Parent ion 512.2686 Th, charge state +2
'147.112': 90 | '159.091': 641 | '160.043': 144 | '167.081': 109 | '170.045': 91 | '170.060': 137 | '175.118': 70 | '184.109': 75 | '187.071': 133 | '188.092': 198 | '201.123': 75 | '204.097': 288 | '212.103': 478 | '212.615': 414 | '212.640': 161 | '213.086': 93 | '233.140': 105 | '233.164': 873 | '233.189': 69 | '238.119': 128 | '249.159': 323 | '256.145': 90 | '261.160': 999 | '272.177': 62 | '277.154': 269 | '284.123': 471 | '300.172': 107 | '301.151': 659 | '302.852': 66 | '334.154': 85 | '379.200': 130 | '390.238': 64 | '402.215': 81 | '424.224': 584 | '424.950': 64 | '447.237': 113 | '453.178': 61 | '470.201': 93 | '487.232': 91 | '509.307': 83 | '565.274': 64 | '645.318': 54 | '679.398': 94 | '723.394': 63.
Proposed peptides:
  FLYIWPNA 98%
Explained intensity: 69% | Backbone bonds with an ion: 5 of 7 | From protein: Methylcrotonoyl-CoA carboxylase beta chain, mitochondrial (MCCC2, Q9HCC0) | Protein positions: 461-468 | Organism: Homo sapiens
Assignments: 261.160: b2, 233.164: a2, 301.151: y3, 159.091: immonium W, 424.224: b3, 212.103: internal PN, 284.123: y3-NH3, 249.159: internal LY-CO, 204.097: y2, 277.154: internal LY, 187.071: y2-NH3, 300.172: internal IW, 470.201: y4-NH3, 487.232: y4, 184.109: internal PN-CO, 390.238: internal LYI, 723.394: b5, 272.177: internal IW-CO

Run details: The analysed material came from Homo sapiens. Experimental condition: strain: A549; material: cells; extract: streptavidin pull-down of biotinylated proteins. The digestion used trypsin. Setup: Q Exactive HF, HCD.